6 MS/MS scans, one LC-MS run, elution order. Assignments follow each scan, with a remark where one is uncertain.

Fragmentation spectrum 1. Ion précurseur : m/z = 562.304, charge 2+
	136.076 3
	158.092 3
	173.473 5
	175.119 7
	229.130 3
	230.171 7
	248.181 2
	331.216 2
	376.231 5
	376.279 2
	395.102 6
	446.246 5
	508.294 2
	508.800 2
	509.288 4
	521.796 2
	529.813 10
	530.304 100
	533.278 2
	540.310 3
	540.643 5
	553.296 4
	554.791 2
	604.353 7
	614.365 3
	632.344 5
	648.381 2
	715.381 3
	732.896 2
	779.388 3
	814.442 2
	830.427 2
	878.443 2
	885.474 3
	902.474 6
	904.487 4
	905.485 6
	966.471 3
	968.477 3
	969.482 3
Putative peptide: (+229.16)-TDSVM(+15.99)VAR 90%
Theoretical neutral mass: 1122.5906 Da
What each peak is:
530.304: precursor-CH4SO 2+
175.119: y1
604.353: a4
230.171: cleaved tag
446.246: b2
632.344: b4
553.296: precursor-H2O 2+
715.381: b5-CH4SO
779.388: b5
614.365: y6-CH4SO
229.130: y2-NH3
158.092: y1-NH3
533.278: b3
878.443: b6
331.216: b1

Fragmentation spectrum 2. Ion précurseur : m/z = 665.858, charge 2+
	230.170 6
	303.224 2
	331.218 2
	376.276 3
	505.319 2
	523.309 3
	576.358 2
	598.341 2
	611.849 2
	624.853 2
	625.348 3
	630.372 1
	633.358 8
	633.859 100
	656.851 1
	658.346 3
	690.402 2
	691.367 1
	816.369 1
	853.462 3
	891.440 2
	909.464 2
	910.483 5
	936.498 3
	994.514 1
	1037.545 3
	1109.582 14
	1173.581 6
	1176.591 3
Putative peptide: (+229.16)-TM(+15.99)YNAEK(+229.16) 90%
Theoretical neutral mass: 1329.7004 Da
What each peak is:
633.859: precursor-CH4SO 2+
230.170: cleaved tag
936.498: y6-CH4SO
376.276: y1
853.462: y5
891.440: b6-CH4SO
331.218: b1
690.402: y4
303.224: a1
576.358: y3
505.319: y2
656.851: precursor-H2O 2+
691.367: b4-CH4SO

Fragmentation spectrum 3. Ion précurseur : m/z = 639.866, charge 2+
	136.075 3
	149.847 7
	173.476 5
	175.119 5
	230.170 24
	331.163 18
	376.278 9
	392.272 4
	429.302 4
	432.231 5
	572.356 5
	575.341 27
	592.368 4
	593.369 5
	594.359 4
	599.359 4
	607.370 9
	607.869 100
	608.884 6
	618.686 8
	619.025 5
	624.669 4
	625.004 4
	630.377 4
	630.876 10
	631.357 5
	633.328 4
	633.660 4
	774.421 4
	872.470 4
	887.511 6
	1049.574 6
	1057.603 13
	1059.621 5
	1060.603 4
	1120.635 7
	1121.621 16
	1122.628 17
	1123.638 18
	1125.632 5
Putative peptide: (+229.16)-INM(+15.99)GAGNK(+229.16) 60%
What each peak is:
607.869: precursor-CH4SO 2+
230.170: cleaved tag
376.278: y1
631.357: precursor-NH3 2+
429.302: a2

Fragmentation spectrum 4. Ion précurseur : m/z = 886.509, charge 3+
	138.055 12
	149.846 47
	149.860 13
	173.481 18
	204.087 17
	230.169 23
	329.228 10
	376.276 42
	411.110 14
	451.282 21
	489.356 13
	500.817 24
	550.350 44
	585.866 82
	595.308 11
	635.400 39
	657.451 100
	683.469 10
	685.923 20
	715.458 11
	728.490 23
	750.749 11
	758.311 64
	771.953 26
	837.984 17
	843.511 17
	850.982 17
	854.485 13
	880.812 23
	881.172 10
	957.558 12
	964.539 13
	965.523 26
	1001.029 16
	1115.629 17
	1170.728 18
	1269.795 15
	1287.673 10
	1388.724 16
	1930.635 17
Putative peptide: (+229.16)-K(+229.16)QGEVVAVTGDGTNDAPALK(+229.16) 99%
Theoretical neutral mass: 2656.5004 Da
What each peak is:
657.451: y4
585.866: b7 2+
550.350: b6 2+
376.276: y1
635.400: b8 2+
965.523: b15 2+
771.953: b11 2+
500.817: b5 2+
728.490: y5
230.169: cleaved tag
451.282: b4 2+
685.923: b9 2+
1170.728: b7
850.982: b13 2+
1115.629: y9
843.511: y6
1388.724: y12
1001.029: b16 2+
1269.795: b8
489.356: y2
957.558: y7
1287.673: y11
329.228: y4 2+

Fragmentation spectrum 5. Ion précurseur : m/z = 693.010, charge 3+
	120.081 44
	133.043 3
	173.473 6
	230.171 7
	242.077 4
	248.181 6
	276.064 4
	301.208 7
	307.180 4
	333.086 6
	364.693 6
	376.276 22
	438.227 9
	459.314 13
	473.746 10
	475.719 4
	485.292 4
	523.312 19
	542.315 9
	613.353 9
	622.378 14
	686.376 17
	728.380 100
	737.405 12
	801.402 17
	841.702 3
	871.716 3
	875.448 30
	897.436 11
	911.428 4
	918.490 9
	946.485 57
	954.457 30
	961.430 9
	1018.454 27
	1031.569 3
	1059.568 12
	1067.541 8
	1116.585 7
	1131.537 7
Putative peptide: (+229.16)-APSGADFALGC(+57.02)DYM(+15.99)K(+229.16) 99%
Theoretical neutral mass: 2076.0062 Da
What each peak is:
728.380: b6
946.485: b8
120.081: imm(F)
954.457: y6-CH4SO
875.448: b7
1018.454: y6
376.276: y1
523.312: y2
686.376: y3
801.402: y4
622.378: y3-CH4SO
459.314: y2-CH4SO
1059.568: b9
737.405: y4-CH4SO
897.436: y5-CH4SO
961.430: y5
542.315: b4
918.490: a8
613.353: b5
1067.541: y7-CH4SO
1116.585: b10
230.171: cleaved tag
301.208: b1
1131.537: y7
333.086: internal-GC(+57.02)D
276.064: internal-C(+57.02)D
485.292: b3
133.043: imm(C(cam))
1031.569: a9

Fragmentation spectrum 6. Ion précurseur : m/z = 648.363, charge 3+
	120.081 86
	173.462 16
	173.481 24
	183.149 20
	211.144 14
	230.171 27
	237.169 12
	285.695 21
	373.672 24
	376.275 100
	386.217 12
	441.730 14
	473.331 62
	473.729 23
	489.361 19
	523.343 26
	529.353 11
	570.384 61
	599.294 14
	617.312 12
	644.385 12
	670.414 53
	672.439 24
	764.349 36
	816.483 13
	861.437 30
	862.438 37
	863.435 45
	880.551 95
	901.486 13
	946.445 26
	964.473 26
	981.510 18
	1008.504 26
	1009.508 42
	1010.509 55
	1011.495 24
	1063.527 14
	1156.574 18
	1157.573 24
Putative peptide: (+229.16)-ANDSM(+15.99)VTVPLFFK(+229.16) 99%
Theoretical neutral mass: 1942.0640 Da
What each peak is:
376.275: y1
880.551: y5
120.081: imm(F)
670.414: y3
764.349: b5
230.171: cleaved tag
946.445: b7-H2O
523.343: y2
964.473: b7
599.294: b4-H2O
1063.527: b8
617.312: b4

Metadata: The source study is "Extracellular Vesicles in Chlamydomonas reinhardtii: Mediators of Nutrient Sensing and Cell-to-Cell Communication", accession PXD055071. This sample is of Chlamydomonas reinhardtii origin. The sample: material: extracellular vesicles from culture medium. Enzyme: trypsin. Acquired on Orbitrap Fusion with HCD.